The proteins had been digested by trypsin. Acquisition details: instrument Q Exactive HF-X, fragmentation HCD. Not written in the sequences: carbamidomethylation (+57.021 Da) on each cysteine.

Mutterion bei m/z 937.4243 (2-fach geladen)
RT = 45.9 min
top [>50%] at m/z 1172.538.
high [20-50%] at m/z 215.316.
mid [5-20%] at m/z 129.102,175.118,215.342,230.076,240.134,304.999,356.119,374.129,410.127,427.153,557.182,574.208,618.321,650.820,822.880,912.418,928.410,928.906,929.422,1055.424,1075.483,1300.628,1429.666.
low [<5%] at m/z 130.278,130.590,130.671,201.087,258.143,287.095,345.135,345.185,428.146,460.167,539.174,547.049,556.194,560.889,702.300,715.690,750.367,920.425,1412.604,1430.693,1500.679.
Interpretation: NDGSAEKPYYMSENLR
Conf.: almost certain
Mods: none | Elemental formula: C79H120N22O29S | Monoisotopic mass: 1872.8312 Da | Precursor mass error: +1.5 ppm | Share of listed intensity explained: 65% | Bond coverage: 10 of 15 | Measured neutral mass: 1872.834 Da
Fragment matches: y1 at 175.118; int AE at 201.087; b2 at 230.076; int EK-H2O at 240.134; int EK at 258.143; b3 at 287.095; b4-H2O at 356.119; b4 at 374.129; b5-H2O at 427.153; b5-NH3 at 428.146; b6-H2O at 556.194; b6-NH3 at 557.182; b6 at 574.208; y5 at 618.321; y10²⁺ at 650.820; b7 at 702.300; y14²⁺ at 822.880; y7 at 912.418; parent-H2O²⁺ at 928.410; parent-NH3²⁺ at 928.906; y8 at 1075.483; y9 at 1172.538; y10 at 1300.628; y11 at 1429.666